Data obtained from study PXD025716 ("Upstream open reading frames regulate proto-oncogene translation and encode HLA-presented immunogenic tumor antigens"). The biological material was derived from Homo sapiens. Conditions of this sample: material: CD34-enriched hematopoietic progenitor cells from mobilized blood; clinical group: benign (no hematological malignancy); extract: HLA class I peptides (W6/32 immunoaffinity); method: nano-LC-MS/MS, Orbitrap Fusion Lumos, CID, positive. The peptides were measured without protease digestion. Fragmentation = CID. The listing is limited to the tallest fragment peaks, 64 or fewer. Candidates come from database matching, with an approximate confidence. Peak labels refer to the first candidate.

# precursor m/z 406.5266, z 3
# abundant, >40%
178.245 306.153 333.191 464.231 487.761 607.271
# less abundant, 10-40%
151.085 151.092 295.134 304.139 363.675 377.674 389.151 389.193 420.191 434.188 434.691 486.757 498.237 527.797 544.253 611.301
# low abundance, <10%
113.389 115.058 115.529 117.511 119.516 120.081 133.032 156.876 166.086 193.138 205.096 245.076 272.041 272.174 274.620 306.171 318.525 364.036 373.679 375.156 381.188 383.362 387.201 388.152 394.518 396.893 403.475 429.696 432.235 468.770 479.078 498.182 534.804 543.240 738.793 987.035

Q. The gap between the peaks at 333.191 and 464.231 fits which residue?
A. For a gap of 131.040, the match is methionine (M), with residue mass 131.040.

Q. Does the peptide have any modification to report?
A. No, there is none to report.

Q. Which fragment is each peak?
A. y1 (205.096); y2 (333.191); y3 (464.231); y4 (611.301); y4 2+ (306.153); b5 (607.271); b5 2+ (304.139); b6 2+ (377.674); b3-H2O (387.201); b5-H2O 2+ (295.134); b7-H2O 2+ (434.188); b8-H2O 2+ (498.237); F immonium (120.081)

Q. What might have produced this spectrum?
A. KEFSDFMKW, near certain